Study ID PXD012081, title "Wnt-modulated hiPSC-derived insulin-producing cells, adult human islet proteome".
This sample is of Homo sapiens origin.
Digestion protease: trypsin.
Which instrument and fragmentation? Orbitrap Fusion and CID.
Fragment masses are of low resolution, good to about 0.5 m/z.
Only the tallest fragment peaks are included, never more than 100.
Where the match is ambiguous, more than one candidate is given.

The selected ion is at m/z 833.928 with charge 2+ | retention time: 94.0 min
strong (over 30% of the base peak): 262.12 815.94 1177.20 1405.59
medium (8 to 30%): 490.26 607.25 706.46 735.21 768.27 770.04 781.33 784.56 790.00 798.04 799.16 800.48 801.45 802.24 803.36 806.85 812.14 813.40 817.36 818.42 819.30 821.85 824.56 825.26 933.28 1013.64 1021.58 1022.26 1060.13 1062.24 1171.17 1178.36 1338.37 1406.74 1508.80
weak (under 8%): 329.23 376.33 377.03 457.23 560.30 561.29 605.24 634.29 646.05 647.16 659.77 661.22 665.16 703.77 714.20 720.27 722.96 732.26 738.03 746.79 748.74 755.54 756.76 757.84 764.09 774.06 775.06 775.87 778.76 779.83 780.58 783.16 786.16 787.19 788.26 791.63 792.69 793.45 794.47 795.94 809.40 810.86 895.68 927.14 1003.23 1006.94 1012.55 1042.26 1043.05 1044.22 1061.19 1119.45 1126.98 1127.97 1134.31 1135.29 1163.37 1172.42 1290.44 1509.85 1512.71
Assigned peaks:
262.12  y2 +SR
377.03  y3 +N[Deamidated]
490.26  y4 +L
605.24  y5 +D
1060.13  y9
1338.37  y11 +YD
329.23  b1 +[TMT6plex]-V
607.25  b3 +YD
735.21  b4 +Q
933.28  b6 +VV
1062.24  b7 +E
1177.20  b8 +D
1290.44  b9 +L
1405.59  b10 +N[Deamidated]
1042.26  y9-H2O
817.36  b5-NH3
824.56  precursor-H2O++
1061.19  y9 isotope
1178.36  b8 isotope
1406.74  b10 isotope
Best hit: [TMT6plex]-VYDQVVEDLN[Deamidated]SR - 99%
PTMs: a TMT 6/10/11-plex tag on the N-terminus and deamidation on N10 | Formula: C69[13C]4H116N17[15N]O26 | Matched intensity: 37% | Bonds covered: 8 of 11 | Precursor neutral mass: 1665.841 Da